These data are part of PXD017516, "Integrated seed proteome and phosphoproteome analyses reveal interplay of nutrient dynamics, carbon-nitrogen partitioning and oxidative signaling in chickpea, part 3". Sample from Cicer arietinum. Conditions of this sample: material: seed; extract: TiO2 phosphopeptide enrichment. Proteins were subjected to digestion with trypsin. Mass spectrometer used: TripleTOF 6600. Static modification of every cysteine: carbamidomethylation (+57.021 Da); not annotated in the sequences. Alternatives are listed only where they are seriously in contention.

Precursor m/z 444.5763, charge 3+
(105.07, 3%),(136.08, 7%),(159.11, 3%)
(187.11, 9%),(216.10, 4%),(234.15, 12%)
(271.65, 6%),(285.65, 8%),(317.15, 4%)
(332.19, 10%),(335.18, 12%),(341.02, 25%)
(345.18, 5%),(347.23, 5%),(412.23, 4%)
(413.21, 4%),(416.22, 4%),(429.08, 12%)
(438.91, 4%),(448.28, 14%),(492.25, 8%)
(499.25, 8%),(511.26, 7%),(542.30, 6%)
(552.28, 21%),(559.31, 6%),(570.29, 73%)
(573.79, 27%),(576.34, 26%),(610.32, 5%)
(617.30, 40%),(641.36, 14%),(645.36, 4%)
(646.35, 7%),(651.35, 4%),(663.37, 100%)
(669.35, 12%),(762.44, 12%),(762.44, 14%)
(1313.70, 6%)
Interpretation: SKEPGAVSQTLSK
Reliability: almost certain
Chemical formula: C56H98N16O21
Error: -1.6 ppm
Matched intensity: 65%
Bond coverage: 7 of 12
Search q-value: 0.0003
From protein: Seed biotin-containing protein SBP65-like (LOC101490082, A0A1S2YJ13)
Stretches of unproven order: S1-E3, P4-G5, L11-K13
Assigned peaks: internal VS-CO (159.11), internal VS (187.11), internal SQ (216.10), b6++ (285.65), y6++ (332.19), b7++ (335.18), b3 (345.18), y3 (347.23), internal VSQT (416.22), y4 (448.28), b5 (499.25), a6 (542.30), b6-H2O (552.28), y5-NH3 (559.31), b6 (570.29), y5 (576.34), a7 (641.36), y6-H2O (645.36), b7-H2O (651.35), y6 (663.37), b7 (669.35), y7 (762.44)